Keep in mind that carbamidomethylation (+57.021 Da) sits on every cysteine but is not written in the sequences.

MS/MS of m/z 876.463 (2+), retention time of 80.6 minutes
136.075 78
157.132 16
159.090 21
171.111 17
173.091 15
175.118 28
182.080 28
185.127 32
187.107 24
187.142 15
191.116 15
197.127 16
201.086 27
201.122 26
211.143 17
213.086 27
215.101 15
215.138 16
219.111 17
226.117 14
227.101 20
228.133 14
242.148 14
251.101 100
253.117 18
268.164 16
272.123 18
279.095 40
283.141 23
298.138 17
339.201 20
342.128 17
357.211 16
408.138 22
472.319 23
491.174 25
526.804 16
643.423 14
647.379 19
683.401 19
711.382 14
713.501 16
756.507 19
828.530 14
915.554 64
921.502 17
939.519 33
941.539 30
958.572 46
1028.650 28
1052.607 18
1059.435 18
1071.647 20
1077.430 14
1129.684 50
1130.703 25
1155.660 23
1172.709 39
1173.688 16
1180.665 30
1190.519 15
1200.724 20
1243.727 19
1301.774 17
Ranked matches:
  DYETATLSDIK[+43.0058]ALIR: good
Mods: carbamylation on K11; Elemental formula: C76H126N20O27; Explained intensity: 34%; Backbone bonds with an ion: 10 of 14; Protein: Alpha-actinin-4 (ACTN4, O43707); Residues: 440-454; Organism: Homo sapiens; Order not fixed by the main ion series: D1-Y2, S8-D9, A12-I14
Marked peaks: imm. Y 136.08, y1 175.12, a2 251.10, b2 279.10, b3 408.14, y4 472.32, b4-H2O 491.17, y5 643.42, y6 756.51, y8-NH3 941.54, y8 958.57, y9 1071.65, y10-NH3 1155.66, y10 1172.71, y11 1243.73

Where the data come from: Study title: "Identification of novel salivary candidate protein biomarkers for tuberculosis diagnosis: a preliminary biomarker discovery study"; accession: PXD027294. Species of origin: Homo sapiens. Salivary proteins methanol/chloroform precipitated, FASP trypsin digestion, C18 desalting; nanoLC C18 (60 min 6-40% acetonitrile gradient) on Q Exactive Orbitrap, top-10 data-dependent acquisition, positive mode. Conditions of this sample: material: saliva. Digestion protease: trypsin. The fragmentation method was HCD, and the measurements were made on Q Exactive.